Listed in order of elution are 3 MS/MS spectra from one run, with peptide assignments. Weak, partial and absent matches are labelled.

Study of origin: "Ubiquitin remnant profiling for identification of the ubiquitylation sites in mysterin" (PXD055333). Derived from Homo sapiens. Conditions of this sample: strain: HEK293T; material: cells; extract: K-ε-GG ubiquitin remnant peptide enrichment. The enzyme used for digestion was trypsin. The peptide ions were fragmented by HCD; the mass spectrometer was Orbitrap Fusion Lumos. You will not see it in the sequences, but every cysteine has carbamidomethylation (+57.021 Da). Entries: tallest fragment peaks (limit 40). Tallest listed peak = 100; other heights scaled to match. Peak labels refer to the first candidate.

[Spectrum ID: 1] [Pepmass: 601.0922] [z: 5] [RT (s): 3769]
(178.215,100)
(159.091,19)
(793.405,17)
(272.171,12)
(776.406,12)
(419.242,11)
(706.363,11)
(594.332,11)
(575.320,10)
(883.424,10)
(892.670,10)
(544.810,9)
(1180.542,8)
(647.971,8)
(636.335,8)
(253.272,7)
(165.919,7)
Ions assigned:
  575.320 y4
  706.363 y5
  793.405 y6
  1180.542 y10
  883.424 y14 2+
  594.332 b5
  776.406 b7-NH3
  159.091 W immonium
Leading candidate: LHTIEQAWEQETK(+114.04)LGNESSMDK(+114.04)AK
Reliability: 35%
Could also be: none
Neutral mass: 3000.425 Da

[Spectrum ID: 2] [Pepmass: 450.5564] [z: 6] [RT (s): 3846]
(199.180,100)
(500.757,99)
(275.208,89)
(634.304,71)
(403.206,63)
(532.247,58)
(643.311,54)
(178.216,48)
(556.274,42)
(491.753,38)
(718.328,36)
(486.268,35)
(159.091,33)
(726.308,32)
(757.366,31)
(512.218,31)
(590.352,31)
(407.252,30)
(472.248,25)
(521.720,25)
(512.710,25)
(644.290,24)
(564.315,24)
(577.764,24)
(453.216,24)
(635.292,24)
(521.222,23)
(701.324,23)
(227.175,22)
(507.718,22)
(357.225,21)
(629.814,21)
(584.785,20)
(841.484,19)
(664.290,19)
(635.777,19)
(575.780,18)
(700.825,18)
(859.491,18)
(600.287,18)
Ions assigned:
  275.208 y2
  590.352 y5
  472.248 y8 2+
  500.757 y9 2+
  227.175 b2
  643.311 b10 2+
  757.366 b12 2+
  491.753 y9-H2O 2+
  556.274 y10-NH3 2+
  584.785 y11-NH3 2+
  634.304 b10-H2O 2+
  199.180 a2
  159.091 W immonium
Leading candidate: LIQFHFHW(+31.99)GSLDGQGSEHTVDKK
Reliability: 35%
Could also be: none
Neutral mass: 2697.295 Da

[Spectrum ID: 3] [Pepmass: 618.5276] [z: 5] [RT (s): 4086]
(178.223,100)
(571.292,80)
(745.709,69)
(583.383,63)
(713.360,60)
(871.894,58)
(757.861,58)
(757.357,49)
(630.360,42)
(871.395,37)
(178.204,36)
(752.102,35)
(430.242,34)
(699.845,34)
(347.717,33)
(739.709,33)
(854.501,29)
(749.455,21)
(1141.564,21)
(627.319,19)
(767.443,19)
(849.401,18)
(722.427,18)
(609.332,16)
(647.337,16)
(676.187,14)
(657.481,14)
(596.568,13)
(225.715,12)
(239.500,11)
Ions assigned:
  430.242 y4
  630.360 y6
  571.292 y10 2+
  699.845 y13 2+
  757.357 y14 2+
  713.360 y19 3+
  745.709 y20 3+
  583.383 b5
  854.501 b8
  749.455 b7-H2O
  722.427 PPTK(+114.04)AL internal
  757.861 y14 2+ isotope
Leading candidate: KLLLDPSSPPTK(+114.04)ALN(+0.98)GAEPNYHSLPSAR
Reliability: 90%
Could also be: none
Protein's organism: Homo sapiens | Neutral mass: 3087.602 Da